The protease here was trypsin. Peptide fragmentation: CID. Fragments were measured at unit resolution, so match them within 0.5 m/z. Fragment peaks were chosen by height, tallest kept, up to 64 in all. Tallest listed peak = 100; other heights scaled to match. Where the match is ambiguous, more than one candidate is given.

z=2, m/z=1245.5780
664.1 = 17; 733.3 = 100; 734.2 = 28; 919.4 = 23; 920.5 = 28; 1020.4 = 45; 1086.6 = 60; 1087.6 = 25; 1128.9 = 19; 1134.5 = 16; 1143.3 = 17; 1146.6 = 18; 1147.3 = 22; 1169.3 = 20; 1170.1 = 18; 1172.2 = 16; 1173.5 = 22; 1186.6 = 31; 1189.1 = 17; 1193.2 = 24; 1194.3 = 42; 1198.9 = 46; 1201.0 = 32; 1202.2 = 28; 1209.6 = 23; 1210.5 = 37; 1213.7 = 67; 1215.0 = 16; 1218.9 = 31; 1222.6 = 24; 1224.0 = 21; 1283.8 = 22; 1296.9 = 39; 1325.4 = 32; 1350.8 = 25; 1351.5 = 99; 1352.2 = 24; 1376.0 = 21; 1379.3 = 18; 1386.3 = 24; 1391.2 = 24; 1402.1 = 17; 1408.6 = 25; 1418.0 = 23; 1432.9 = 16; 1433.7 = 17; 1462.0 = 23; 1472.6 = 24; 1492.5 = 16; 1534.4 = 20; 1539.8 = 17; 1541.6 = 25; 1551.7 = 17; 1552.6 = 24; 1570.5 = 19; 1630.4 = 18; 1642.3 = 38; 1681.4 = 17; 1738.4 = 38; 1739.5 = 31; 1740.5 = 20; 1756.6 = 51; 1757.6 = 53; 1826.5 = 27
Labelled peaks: -
Peptide: not identified
Observed mass: 2489.141 Da